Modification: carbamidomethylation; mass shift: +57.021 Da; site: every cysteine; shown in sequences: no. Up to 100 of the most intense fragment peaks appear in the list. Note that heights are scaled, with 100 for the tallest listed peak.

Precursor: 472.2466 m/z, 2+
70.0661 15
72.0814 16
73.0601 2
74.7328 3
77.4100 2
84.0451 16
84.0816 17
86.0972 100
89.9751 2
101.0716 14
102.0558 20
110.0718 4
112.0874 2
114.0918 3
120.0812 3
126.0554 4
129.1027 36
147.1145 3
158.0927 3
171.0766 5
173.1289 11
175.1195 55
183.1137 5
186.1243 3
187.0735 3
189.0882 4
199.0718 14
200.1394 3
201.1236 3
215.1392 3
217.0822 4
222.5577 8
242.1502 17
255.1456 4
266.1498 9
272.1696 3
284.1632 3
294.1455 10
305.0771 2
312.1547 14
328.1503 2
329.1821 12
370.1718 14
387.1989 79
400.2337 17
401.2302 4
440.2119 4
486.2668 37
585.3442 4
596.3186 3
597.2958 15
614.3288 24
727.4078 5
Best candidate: ESLQVPDR - very strong
Modified residues: none
Molecular formula: C39H66N12O15
Monoisotopic mass: 942.4771 Da
Intensity explained: 75%
Neutral mass: 942.479 Da
Stretches of unproven order: E1-S2, P6-D7
Ions assigned: 175.1195 [y1+]; 387.1989 [y3+]; 486.2668 [y4+]; 614.3288 [y5+]; 727.4078 [y6+]; 217.0822 [b2+]; 158.0927 [y1-NH3+]; 370.1718 [y3-NH3+]; 596.3186 [y5-H2O+]; 597.2958 [y5-NH3+]; 199.0718 [b2-H2O+]; 312.1547 [b3-H2O+]; 440.2119 [b4-H2O+]; 102.0558 [a1+]; 189.0882 [a2+]; 173.1289 [internal SL-CO]; 183.1137 [internal SL-H2O]; 201.1236 [internal SL]; 242.1502 [internal LQ]; 329.1821 [internal SLQ]; 70.0661 [P immonium]; 72.0814 [V immonium]; 84.0451 [E-H2O immonium]; 86.0972 [L/I immonium]; 101.0716 [Q immonium]; 112.0874 [R-NH3 immonium]

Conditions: Sample origin: Sordaria macrospora. Experimental condition: genotype: wild type; medium: SWG medium. The enzyme used for digestion was trypsin. Instrument: Q Exactive HF, HCD.